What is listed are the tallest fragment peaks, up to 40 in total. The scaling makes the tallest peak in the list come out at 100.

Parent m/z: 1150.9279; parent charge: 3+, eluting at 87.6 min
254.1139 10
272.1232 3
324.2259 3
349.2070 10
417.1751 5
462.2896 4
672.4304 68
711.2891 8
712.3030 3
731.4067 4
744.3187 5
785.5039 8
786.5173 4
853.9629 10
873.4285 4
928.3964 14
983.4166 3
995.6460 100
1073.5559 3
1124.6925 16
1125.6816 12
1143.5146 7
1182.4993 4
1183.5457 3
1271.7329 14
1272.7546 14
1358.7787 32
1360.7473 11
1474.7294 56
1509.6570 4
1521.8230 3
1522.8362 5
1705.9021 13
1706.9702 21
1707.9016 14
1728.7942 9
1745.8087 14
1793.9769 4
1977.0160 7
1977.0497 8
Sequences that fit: {"FALSKPSPSASGASADPSSPSYSFEPILPLLTTK": "90%"}
Modifications: none
Theoretical neutral mass: 3449.7606 Da
Precursor mass error: +0.4 ppm
Backbone bonds with an ion: 11 of 33
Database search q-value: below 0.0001
Protein's organism: Sordaria macrospora
Order not fixed by the main ion series: F1-S7, P8-S11, G12-D16, P17-S19, P20-Y22, S23-F24, P26-I27, P29-L30, T32-K34
Fragment matches: 254.1139 (internal SPS-H2O), 272.1232 (internal SPS), 324.2259 (internal PIL), 349.2070 (y3), 462.2896 (y4), 672.4304 (y6), 731.4067 (b7), 785.5039 (y7), 873.4285 (b19²⁺), 995.6460 (y9), 1073.5559 (b11), 1124.6925 (y10), 1358.7787 (y12), 1474.7294 (b16), 1728.7942 (b19-NH3), 1745.8087 (b19), 1977.0497 (y18)

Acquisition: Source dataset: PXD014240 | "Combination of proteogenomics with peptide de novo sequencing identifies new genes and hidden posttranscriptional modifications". Species of origin: Sordaria macrospora. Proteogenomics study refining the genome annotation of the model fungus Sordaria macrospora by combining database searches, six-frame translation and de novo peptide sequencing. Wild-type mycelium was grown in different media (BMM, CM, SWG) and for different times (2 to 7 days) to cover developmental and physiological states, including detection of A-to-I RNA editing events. The proteins underwent trypsin digestion.